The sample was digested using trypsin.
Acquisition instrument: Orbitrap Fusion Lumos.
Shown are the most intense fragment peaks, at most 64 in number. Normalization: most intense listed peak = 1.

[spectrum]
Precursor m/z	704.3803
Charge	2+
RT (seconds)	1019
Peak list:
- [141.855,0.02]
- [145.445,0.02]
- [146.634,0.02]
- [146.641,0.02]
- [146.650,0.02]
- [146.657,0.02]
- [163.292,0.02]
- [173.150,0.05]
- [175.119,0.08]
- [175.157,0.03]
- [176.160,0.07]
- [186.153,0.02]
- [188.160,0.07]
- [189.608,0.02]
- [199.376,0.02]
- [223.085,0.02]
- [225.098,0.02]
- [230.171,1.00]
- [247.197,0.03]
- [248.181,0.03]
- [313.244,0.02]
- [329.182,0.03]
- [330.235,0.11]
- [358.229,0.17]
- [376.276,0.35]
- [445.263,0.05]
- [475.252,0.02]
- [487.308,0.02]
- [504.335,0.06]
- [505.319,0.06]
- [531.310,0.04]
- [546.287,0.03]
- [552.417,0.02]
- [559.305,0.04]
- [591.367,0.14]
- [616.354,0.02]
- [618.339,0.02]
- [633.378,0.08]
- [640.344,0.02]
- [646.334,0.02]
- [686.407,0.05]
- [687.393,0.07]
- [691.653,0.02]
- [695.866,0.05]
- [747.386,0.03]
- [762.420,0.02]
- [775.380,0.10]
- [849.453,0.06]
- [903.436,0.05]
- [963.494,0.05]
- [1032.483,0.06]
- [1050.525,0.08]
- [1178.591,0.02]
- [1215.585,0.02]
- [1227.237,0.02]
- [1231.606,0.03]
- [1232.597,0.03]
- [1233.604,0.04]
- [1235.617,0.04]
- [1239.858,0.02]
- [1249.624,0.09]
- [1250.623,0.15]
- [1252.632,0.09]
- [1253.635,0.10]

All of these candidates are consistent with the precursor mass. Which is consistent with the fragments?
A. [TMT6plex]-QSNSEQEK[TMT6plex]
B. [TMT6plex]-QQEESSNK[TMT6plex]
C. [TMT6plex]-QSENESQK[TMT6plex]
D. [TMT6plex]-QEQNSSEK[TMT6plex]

Select A ([TMT6plex]-QSNSEQEK[TMT6plex]). Match counts for b and y ions: 14 for A, 4 for B, 8 for C and 6 for D.

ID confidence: 0.99
Annotation: 230.171 whole tag, 376.276 y1, 358.229 b1, 330.235 a1, 775.380 b5, 633.378 y3, 1050.525 y7, 505.319 y2, 1032.483 b7, 849.453 y5, 695.866 precursor-NH3++, 903.436 b6, 963.494 y6, 445.263 b2, 531.310 a3, 559.305 b3, 747.386 a5, 762.420 y4, 616.354 y3-NH3, 646.334 b4, 618.339 a4, 487.308 y2-H2O